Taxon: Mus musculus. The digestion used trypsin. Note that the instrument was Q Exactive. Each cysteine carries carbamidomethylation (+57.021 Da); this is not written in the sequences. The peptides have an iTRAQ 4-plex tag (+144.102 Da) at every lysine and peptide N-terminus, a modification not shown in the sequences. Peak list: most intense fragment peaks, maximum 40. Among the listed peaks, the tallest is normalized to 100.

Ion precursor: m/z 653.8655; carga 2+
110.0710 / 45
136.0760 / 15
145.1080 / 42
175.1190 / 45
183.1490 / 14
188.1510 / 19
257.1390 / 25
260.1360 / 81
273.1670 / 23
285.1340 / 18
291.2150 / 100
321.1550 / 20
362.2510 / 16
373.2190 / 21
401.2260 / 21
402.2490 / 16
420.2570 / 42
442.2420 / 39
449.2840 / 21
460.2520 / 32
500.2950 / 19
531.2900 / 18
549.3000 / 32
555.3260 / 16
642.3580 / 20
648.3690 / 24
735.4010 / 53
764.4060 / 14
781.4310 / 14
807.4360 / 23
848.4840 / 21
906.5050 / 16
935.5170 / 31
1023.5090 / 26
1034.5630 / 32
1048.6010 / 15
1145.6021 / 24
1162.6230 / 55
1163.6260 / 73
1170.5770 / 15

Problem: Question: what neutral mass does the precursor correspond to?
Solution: Taking the proton mass 1.00728 off the m/z and then multiplying by 2 gives 1305.716 Da.

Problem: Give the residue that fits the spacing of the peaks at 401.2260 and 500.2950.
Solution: That is a gap of 99.0690, so it matches valine (V) (residue mass 99.0684).

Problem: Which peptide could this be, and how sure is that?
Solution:
1. QQVLQEVYR (prob. 0.99)

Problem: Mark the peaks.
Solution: 175.1190: y1, 145.1080: intact tag, 1034.5630: y8, 273.1670: b1, 807.4360: y6, 401.2260: b2, 321.1550: y2-NH3, 500.2950: b3, 906.5050: y7, 136.0760: Imm-Y

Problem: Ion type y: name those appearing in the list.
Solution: y1, y6, y7 and y8.

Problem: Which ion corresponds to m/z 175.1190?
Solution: m/z 175.1190 = y1; the last residue (R), charge 1+.

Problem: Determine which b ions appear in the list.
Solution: b1, b2 and b3.

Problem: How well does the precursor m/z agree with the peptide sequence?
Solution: Calculated m/z: 653.8654; error: +0.1 ppm.